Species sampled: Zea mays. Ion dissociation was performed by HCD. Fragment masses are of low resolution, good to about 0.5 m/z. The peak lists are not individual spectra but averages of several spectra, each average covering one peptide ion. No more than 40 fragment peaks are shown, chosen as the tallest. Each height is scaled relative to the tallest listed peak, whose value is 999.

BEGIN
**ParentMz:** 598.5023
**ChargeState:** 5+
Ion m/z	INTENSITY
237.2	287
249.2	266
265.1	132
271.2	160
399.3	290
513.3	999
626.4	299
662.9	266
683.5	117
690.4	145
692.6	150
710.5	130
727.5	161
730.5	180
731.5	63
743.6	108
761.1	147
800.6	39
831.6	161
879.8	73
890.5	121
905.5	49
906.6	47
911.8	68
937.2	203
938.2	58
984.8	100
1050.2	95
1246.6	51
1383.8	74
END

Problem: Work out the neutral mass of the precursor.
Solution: From (m/z − 1.00728) × 5 we get 2987.475 Da.

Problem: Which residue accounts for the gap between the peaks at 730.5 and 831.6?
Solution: The gap amounts to 101.1; the matching residue is threonine (T) at residue mass 101.0.

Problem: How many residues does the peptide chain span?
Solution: Residues: 25.

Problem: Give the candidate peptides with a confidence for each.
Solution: RNQNLTYILNTHHHYDHTGGNLELK (0.99)

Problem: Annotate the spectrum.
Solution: y7 730.5; y8 831.6; y11 1246.6; y12 1383.8; y12^2 692.6; y13^2 761.1; y15^2 879.8; y16^2 937.2; y17^3 662.9; y18^2 1050.2; b2 271.2; b3 399.3; b4 513.3; b5 626.4; b6 727.5; b7 890.5; y12-H2O^2 683.5; b6-NH3 710.5; y7 M+1 731.5